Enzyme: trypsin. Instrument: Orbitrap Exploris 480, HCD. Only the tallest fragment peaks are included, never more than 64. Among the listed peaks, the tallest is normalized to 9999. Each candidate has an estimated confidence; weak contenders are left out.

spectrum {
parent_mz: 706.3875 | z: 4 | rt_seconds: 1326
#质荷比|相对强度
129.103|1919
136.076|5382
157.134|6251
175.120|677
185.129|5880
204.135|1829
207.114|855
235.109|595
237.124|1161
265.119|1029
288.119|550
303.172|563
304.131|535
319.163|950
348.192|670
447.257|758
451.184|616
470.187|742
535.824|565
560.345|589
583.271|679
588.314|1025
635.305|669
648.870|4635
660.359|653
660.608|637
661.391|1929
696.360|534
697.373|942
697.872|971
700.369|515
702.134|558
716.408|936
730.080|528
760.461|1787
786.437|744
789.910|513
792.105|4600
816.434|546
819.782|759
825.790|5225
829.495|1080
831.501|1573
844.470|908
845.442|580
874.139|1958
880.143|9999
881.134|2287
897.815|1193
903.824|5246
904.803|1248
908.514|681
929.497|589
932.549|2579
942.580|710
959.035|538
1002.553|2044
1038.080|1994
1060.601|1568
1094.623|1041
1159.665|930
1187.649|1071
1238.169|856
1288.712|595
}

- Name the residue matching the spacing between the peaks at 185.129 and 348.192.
  The two peaks differ by 163.063; this matches tyrosine (Y), residue mass 163.063.

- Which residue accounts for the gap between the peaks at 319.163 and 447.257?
  A gap of 128.094 fits lysine (K), residue mass 128.095.

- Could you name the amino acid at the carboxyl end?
  It is lysine (K).

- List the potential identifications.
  {"IAYTGELASTKGDKVEVQTAVTLKDGK": 0.99}

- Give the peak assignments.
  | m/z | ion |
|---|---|
| 204.135 | y(2) |
| 319.163 | y(3) |
| 447.257 | y(4) |
| 560.345 | y(5) |
| 661.391 | y(6) |
| 760.461 | y(7) |
| 831.501 | y(8) |
| 932.549 | y(9) |
| 1060.601 | y(10) |
| 1159.665 | y(11) |
| 1288.712 | y(12) |
| 844.470 | y(16)(2+) |
| 908.514 | y(17)(2+) |
| 959.035 | y(18)(2+) |
| 1002.553 | y(19)(2+) |
| 1038.080 | y(20)(2+) |
| 1094.623 | y(21)(2+) |
| 730.080 | y(21)(3+) |
| 1187.649 | y(23)(2+) |
| 792.105 | y(23)(3+) |
| 1238.169 | y(24)(2+) |
| 825.790 | y(24)(3+) |
| 880.143 | y(25)(3+) |
| 660.359 | y(25)(4+) |
| 903.824 | y(26)(3+) |
| 185.129 | b(2) |
| 348.192 | b(3) |
| 635.305 | b(6) |
| 588.314 | b(17)(3+) |
| 129.103 | y(1)-18 |
| 157.134 | a(2) |
| 702.134 | prec-17(4+) |
| 207.114 | internal AY-28 |
| 235.109 | internal AY |
| 237.124 | internal YT-28 |
| 265.119 | internal YT |
| 288.119 | internal TGE |
| 451.184 | internal YTGE |
| 136.076 | imm Y |
| 660.608 | y(25)(4+) 13C |